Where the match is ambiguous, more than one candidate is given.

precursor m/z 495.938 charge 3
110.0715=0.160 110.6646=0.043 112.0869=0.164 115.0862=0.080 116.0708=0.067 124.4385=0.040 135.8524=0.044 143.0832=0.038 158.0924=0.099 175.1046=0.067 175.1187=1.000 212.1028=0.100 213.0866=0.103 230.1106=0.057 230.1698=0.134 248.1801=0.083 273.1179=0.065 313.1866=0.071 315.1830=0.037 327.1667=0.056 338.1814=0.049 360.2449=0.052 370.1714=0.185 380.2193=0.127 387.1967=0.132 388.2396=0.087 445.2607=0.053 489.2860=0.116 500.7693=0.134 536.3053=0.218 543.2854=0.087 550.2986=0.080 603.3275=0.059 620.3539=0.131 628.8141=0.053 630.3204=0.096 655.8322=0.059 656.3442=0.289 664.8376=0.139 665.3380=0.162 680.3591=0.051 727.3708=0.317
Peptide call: [+229.1629]-GTTNRPSGVPDR [near certain]
Modified residues: a TMT 6/10/11-plex tag on the N-terminus
Elemental formula: C58[13C]4H105N20[15N]O21
Bonds covered: 9 of 11
Protein: Ig lamda chain variable region (A0A6B9SED3)
Species: Bos taurus
Observed mass: 1484.792 Da
Termini: one end was not made by the enzyme
Order taken from the database: G1-T2, P10-D11
Interpreted peaks:
ion	m/z
y1	175.12
y7	727.37
b11^2+	656.34
y3-NH3	370.17
immonium R-NH3	112.09
b8^2+	500.77
intact tag	230.17
y3	387.20
b5^2+	380.22
b3	489.29
internal PD	213.09
y1-NH3	158.09
y6	630.32
y5	543.29
b2	388.24
b9^2+	550.30
y2-NH3	273.12
b4	603.33
a2	360.24

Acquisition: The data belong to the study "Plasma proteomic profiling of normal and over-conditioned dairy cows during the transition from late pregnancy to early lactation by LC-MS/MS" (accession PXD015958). The sample under study is from Bos taurus. Experimental condition: strain: Holstein; material: blood plasma. enzyme=trypsin. For these measurements the instrument was Q Exactive Plus.